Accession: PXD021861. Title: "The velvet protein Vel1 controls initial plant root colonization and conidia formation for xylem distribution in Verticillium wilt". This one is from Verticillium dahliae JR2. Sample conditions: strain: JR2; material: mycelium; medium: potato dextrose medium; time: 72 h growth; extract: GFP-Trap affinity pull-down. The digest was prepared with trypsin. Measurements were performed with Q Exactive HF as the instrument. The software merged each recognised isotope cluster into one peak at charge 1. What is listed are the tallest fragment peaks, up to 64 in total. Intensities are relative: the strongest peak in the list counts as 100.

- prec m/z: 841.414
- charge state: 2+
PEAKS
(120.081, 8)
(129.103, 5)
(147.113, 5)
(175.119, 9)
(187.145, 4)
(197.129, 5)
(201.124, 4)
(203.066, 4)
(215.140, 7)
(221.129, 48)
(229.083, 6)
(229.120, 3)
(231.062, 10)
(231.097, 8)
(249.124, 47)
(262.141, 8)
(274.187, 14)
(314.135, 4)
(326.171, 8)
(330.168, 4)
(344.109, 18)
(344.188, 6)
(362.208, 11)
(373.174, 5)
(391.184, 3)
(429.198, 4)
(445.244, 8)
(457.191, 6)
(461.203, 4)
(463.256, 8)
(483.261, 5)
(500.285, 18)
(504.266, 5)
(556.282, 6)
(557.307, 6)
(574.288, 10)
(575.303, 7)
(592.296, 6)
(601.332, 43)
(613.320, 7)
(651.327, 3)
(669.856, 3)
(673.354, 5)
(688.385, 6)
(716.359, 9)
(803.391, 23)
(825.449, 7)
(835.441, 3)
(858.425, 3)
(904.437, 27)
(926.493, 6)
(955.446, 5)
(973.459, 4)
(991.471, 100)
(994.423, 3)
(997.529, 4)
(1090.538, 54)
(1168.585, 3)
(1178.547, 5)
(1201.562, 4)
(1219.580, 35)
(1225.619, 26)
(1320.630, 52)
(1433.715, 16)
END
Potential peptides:
1. TFLTEVSTSDTPEVR	0.99
PTMs: none; Formula: C72H116N18O28; Monoisotopic mass: 1680.8206 Da; Share of listed intensity explained: 76%
Fragment ions: y9 (991.471), y10 (1090.538), y12 (1320.630), a2 (221.129), b2 (249.124), y5 (601.332), y11 (1219.580), y8 (904.437), y7 (803.391), y4 (500.285), y13 (1433.715), y2 (274.187), b3 (362.208), b5-H2O (574.288), y6 (716.359), y1 (175.119), b4 (463.256), b4-H2O (445.244), internal PEV (326.171), internal TE (231.097), immonium F (120.081), internal LT (215.140), b5 (592.296), b6-H2O (673.354), y4-NH3 (483.261), internal LT-H2O (197.129), internal EV-CO (201.124), y9-H2O (973.459), internal TEV (330.168), internal DTP (314.135), internal SD (203.066), y11-H2O (1201.562), internal LT-CO (187.145), internal EV (229.120)